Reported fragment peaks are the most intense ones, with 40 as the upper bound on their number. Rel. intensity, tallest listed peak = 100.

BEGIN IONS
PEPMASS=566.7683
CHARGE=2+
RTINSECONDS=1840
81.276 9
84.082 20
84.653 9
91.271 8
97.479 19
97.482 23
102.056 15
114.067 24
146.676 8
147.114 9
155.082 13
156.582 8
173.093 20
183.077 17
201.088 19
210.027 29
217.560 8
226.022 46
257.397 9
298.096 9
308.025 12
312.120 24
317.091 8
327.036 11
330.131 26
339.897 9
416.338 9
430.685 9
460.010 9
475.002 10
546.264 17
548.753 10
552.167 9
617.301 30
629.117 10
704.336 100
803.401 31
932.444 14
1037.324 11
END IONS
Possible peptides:
1) EAEVSANQER	99%
Mods: none | Elemental formula: C44H73N15O20 | Monoisotopic mass: 1131.5156 Da | Mass error: +5.7 ppm | Matched intensity: 46% | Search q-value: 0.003 | Peptide ends: one end was not made by the enzyme | Stretches of unproven order: E1-A2, N7-R10
Labelled peaks: 546.264: y4; 617.301: y5; 704.336: y6; 803.401: y7; 932.444: y8; 201.088: b2; 330.131: b3; 183.077: b2-H2O; 312.120: b3-H2O; 102.056: a1; 173.093: a2

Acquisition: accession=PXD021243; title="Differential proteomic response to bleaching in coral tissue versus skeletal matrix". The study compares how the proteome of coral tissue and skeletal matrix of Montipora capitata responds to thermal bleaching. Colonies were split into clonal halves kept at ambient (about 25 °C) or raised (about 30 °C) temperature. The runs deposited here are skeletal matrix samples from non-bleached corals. Conditions of this sample: organism: Montipora capitata; material: skeletal matrix; treatment: non-bleached. The peptides result from digestion with trypsin. Fragmentation was carried out by HCD, with Q Exactive as the instrument.